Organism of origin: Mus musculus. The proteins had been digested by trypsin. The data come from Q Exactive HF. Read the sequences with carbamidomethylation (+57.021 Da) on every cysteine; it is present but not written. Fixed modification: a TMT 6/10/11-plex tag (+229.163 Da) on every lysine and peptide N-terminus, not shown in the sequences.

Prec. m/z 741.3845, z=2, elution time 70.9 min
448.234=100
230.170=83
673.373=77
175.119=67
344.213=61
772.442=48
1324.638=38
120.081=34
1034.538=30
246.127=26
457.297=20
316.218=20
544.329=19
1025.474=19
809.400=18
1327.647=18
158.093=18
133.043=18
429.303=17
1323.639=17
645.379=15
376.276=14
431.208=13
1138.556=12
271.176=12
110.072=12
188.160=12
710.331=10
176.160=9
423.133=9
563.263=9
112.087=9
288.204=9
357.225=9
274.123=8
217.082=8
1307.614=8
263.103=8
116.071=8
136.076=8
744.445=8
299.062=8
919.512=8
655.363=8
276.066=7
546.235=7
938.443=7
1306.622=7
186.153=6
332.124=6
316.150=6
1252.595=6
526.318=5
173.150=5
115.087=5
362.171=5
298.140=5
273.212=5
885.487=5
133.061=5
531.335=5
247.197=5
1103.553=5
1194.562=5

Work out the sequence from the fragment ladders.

Taking the precursor at m/z 741.3845 with its charge of 2+, we get a neutral mass of 1480.754 Da.

For the y series, read from the C-terminus and start from water plus a proton (19.018):
y1 175.119: +156.101 = R
y2 288.204: +113.085 = L/I
y3 448.234: +160.030 = C(+57.02)
y4 563.263: +115.029 = D
y5 710.331: +147.068 = F
y6 809.400: +99.069 = V
y7 938.443: +129.043 = E
y8 1025.474: +87.031 = S
y9 1138.556: +113.082 = L/I
Delta (MH+ - last y): 343.21 = N with the terminal +229.16

b ions, from the N-terminus, starting at a proton (1.007):
b1 344.213: +343.206 = N with the terminal +229.16
b2 457.297: +113.084 = L/I
b3 544.329: +87.032 = S
b4 673.373: +129.044 = E
b5 772.442: +99.069 = V
b6 919.512: +147.070 = F
b7 1034.538: +115.026 = D
b8 1194.562: +160.024 = C(+57.02)
From the final b ion to the full peptide (MH+, water subtracted): 269.19 = possibly L/I + R

The matching sequence is NLSEVFDCIR, which has a calculated mass of 1480.755 Da. Caveat: nothing in these steps tells L from I.

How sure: 99%
Annotation:
448.23  y3
230.17  tag ion
673.37  b4
175.12  y1
344.21  b1
772.44  b5
120.08  Imm-F
1034.54  b7
246.13  int CI-CO
457.30  b2
316.22  a1
544.33  b3
1025.47  y8
809.40  y6
158.09  y1-NH3
133.04  Imm-C(cam)
429.30  a2
645.38  a4
431.21  y3-NH3
1138.56  y9
271.18  y2-NH3
710.33  y5
423.13  int FDC
563.26  y4
112.09  Imm-R-NH3
288.20  y2
274.12  int CI
217.08  int SE
263.10  int FD
744.45  a5
919.51  b6
655.36  b4-H2O
276.07  int DC
546.24  y4-NH3
938.44  y7
316.15  int SEV
526.32  b3-H2O
362.17  int VFD
298.14  int SEV-H2O
1194.56  b8